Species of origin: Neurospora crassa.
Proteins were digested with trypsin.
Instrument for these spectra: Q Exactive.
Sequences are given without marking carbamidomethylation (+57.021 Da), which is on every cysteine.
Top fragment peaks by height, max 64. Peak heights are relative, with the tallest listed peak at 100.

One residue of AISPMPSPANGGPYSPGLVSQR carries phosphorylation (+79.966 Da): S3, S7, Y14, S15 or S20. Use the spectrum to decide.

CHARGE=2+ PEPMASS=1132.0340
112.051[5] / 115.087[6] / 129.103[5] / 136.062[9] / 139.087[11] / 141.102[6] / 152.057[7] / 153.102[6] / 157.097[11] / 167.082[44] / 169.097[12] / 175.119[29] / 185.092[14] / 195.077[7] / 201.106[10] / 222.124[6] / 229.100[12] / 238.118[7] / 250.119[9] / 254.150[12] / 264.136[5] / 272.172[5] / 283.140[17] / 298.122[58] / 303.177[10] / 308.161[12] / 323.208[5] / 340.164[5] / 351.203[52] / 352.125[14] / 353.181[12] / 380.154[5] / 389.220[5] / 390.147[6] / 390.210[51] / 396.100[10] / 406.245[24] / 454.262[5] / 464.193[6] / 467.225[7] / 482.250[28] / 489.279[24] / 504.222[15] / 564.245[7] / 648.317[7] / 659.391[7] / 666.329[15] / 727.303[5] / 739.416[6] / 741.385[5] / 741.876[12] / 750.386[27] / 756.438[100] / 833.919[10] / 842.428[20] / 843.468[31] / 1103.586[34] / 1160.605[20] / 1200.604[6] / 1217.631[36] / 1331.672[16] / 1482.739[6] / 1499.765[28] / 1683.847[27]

Result: site S3, AIS[Phospho]PMPSPANGGPYSPGLVSQR. Placement on S3 fits b3 at 352.125, y17++ at 842.428 and y17 at 1683.847; placement on S7 does not. Agreement with y10 at 1103.586, y12 at 1217.631 and y15 at 1499.765 is found for S3 but not for Y14. A modification at S3 accounts for y8 at 843.468, y10 at 1103.586 and y12 at 1217.631, whereas one at S15 does not.

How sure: 0.99
Annotation: 141.102 = int PA-CO, 157.097 = int PS-CO, 167.082 = int PS-H2O, 169.097 = int PA, 175.119 = y1, 185.092 = int PS, 201.106 = int PM-CO, 229.100 = int PM, 254.150 = b3-H3PO4, 283.140 = int PAN, 303.177 = y2, 340.164 = int PANG, 351.203 = b4-H3PO4, 352.125 = b3, 353.181 = int PSPA, 390.210 = y3, 396.100 = int S[Phospho]PM, 467.225 = int PSPAN, 482.250 = b5-H3PO4, 489.279 = y4, 659.391 = y6, 739.416 = y7-NH3, 741.385 = y15-H2O++, 741.876 = y15-NH3++, 750.386 = y15++, 756.438 = y7, 833.919 = y17-NH3++, 842.428 = y17++, 843.468 = y8, 1103.586 = y10, 1160.605 = y11, 1200.604 = y12-NH3, 1217.631 = y12, 1331.672 = y13, 1482.739 = y15-NH3, 1499.765 = y15, 1683.847 = y17